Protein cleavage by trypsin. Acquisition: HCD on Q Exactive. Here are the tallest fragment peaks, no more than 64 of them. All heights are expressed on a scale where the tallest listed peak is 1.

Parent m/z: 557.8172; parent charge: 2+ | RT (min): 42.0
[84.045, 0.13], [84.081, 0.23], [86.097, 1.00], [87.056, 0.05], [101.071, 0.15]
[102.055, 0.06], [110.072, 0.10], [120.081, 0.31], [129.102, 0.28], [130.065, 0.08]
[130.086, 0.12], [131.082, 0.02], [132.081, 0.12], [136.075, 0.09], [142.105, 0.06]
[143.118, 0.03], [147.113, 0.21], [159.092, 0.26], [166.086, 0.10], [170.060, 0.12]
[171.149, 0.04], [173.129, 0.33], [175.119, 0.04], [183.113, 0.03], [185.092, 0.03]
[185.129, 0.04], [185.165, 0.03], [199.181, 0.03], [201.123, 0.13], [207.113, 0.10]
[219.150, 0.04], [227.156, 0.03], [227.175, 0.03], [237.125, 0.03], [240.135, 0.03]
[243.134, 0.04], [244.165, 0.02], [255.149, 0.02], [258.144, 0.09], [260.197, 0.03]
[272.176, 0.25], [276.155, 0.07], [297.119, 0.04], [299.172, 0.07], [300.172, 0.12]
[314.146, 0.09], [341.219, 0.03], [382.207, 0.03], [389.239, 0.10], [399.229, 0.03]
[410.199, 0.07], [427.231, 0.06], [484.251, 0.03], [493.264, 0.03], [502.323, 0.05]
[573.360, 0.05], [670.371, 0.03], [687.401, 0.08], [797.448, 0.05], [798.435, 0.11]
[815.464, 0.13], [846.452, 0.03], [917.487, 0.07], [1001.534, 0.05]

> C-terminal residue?
Lysine (K).

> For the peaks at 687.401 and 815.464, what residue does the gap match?
Difference 128.063, in line with glutamine (Q) (residue mass 128.059).

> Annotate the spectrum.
[(147.113, "y1"), (276.155, "y2"), (389.239, "y3"), (502.323, "y4"), (573.360, "y5"), (687.401, "y6"), (815.464, "y7"), (1001.534, "y8"), (300.172, "b2"), (129.102, "y1-18"), (130.086, "y1-17"), (258.144, "y2-18"), (670.371, "y6-17"), (797.448, "y7-18"), (798.435, "y7-17"), (399.229, "y7-18^2"), (272.176, "a2"), (185.129, "internal AL"), (199.181, "internal LL-28"), (227.175, "internal LL"), (243.134, "internal LE"), (299.172, "internal NAL"), (314.146, "internal QNA"), (427.231, "internal QNAL"), (84.045, "imm E-18"), (84.081, "imm K-17"), (86.097, "imm L/I"), (87.056, "imm N"), (101.071, "imm Q"), (102.055, "imm E"), (159.092, "imm W")]

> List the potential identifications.
LWQNALLEK
Probability correct: 99%
Not ruled out: n/a

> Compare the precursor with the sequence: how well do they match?
The m/z calculates to 557.8164, so the error is +1.4 ppm.